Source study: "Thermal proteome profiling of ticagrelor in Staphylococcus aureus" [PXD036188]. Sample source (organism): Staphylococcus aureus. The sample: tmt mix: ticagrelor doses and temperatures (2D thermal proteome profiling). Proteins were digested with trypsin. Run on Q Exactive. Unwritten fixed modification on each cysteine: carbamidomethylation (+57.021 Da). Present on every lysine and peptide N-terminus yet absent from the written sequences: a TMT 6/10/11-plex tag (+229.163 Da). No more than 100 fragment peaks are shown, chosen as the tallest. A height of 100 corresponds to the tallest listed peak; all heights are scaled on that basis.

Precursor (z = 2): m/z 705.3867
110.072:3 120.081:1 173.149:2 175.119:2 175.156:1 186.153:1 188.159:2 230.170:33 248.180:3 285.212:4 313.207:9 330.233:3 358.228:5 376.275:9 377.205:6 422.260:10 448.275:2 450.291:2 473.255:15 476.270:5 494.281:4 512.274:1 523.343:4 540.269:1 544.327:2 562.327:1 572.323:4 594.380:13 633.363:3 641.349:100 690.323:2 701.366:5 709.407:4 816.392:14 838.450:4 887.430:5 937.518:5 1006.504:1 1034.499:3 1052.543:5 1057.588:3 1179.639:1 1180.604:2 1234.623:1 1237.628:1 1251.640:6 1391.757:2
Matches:
  QDVEDAFK - 0.99
Mods: only the fixed ones | Calculated monoisotopic mass: 1408.7604 Da | Intensity explained: 43% | Cleavages seen: 7 of 7 | Source protein: 1-pyrroline-5-carboxylate dehydrogenase (rocA, P63939) | Neutral mass: 1408.759 Da | Residues whose order the peaks leave open: none
Ions assigned:
120.08  immonium F
230.17  intact tag
330.23  a1
358.23  b1
376.28  y1
473.26  b2
523.34  y2
544.33  a3
572.32  b3
594.38  y3
701.37  b4
709.41  y4
816.39  b5
838.45  y5
887.43  b6
937.52  y6
1006.50  a7
1034.50  b7
1052.54  y7